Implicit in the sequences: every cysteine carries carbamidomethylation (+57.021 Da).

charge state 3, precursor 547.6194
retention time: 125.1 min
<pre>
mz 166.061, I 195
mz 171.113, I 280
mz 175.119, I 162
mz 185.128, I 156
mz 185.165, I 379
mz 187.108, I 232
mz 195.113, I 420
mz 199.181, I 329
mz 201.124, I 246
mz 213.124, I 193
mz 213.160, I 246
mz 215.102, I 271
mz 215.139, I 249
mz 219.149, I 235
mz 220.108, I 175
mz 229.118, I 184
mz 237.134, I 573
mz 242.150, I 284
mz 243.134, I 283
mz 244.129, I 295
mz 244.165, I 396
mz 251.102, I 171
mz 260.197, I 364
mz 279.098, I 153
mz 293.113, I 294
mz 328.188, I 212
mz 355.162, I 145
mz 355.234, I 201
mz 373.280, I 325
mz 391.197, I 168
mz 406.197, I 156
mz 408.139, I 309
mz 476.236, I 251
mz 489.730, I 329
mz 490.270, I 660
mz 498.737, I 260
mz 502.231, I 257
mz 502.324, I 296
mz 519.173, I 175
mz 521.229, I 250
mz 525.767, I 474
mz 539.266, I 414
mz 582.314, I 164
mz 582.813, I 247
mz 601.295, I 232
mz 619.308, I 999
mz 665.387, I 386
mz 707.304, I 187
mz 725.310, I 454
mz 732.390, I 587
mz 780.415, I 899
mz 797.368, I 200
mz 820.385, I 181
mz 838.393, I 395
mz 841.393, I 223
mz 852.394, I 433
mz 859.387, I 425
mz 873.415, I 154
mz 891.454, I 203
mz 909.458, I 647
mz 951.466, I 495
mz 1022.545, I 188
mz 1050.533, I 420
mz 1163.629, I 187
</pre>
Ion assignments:
ion	m/z
b2	244.129
y2	260.197
y3	373.280
b3	391.197
internal YEL	406.197
internal EDY	408.139
b4	490.270
y4	502.324
b5-H2O	601.295
b5	619.308
y5	665.387
b6	732.390
y6	780.415
y7-H2O	891.454
y7	909.458
y8	1022.545
Potential peptides:
  KDFVELEDYELLK (very high)
Elemental formula: C76H117N15O25 | Calculated monoisotopic mass: 1639.8345 Da | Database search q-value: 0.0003 | Order not shown by the fragments: K1-D2, L12-K13
Probable second peptide in the scan: VAALVEAGVDVIVVDTAHGHSK (4+, m/z 547.55): b2 171.113, b3 242.150, b4 355.234, y8 852.394, y9 951.466, y10 1050.533

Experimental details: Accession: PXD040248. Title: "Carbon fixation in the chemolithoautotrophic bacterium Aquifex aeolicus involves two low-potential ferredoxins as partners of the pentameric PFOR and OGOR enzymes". The sample material stems from Aquifex aeolicus. The sample: strain: VF5; material: cells; medium: SME mineral medium with H2/CO2 and thiosulfate; time: late exponential phase; extract: soluble fraction. The sample was digested using trypsin. Spectra were acquired by HCD fragmentation; the instrument was Q Exactive.